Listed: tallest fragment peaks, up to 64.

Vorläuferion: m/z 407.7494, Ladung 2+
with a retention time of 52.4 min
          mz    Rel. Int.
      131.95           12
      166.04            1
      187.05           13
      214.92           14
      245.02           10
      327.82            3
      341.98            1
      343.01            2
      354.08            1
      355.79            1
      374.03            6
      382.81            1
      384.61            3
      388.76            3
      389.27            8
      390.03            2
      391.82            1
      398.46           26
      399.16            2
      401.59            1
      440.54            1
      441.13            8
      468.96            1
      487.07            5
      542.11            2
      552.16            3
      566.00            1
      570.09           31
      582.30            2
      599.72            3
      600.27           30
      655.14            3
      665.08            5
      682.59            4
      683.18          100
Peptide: DVILELL
Conf.: 0.99
Alternatives: none in contention
Modifications: none; Calculated monoisotopic mass: 813.4848 Da; Precursor error: -0.6 ppm; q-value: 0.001; Taxon: Halobacterium salinarum; Termini: one end was not made by the enzyme; Order not shown by the fragments: D1-V2
Peaks accounted for: 131.95 [y1], 245.02 [y2], 374.03 [y3], 487.07 [y4], 600.27 [y5], 214.92 [b2], 441.13 [b4], 570.09 [b5], 683.18 [b6], 552.16 [b5-H2O], 665.08 [b6-H2O], 187.05 [a2], 655.14 [a6], 398.46 [precursor-H2O²⁺]

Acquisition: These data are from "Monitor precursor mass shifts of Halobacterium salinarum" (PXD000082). Species listed for the study: Halobacterium salinarum and Homo sapiens. Sample details: strain: NRC-1; material: gas vesicle-depleted cell lysate; medium: complex Halobacterium medium with trace metals (CM+). The proteins underwent trypsin digestion. Spectra from LTQ Orbitrap, fragmentation method CID. Fragment masses are of low resolution, good to about 0.5 m/z.